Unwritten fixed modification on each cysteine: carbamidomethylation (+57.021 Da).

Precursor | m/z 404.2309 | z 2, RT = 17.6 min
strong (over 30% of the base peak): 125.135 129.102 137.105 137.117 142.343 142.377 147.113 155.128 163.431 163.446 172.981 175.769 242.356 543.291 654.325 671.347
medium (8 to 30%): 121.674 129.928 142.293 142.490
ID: K(+8.01)QSDSVK(+8.01), very high
Modified residues: a heavy SILAC label on K1 and a heavy SILAC label on K7
Elemental formula: C20[13C]12H58N6[15N]4O13
Calculated monoisotopic mass: 806.4469 Da
Precursor error: +0.5 ppm
Explained intensity: 36%
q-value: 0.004
Protein: Small EDRK-rich factor 2 (SERF2, P84101)
Protein positions: 17-23
Stretches of unproven order: S3-V6
Fragment ions:
137.117  y1-H2O
155.128  y1
543.291  y5
654.325  y6-NH3
671.347  y6

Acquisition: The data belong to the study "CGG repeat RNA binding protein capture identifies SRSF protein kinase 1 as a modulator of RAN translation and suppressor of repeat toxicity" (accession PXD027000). Sample: Homo sapiens. The sample: strain: HEK293T; material: cells; extract: FLAG pull-down of PP7-tagged RNA. Peptides were generated by digestion with trypsin. MS instrument: Orbitrap Fusion | fragmentation: HCD.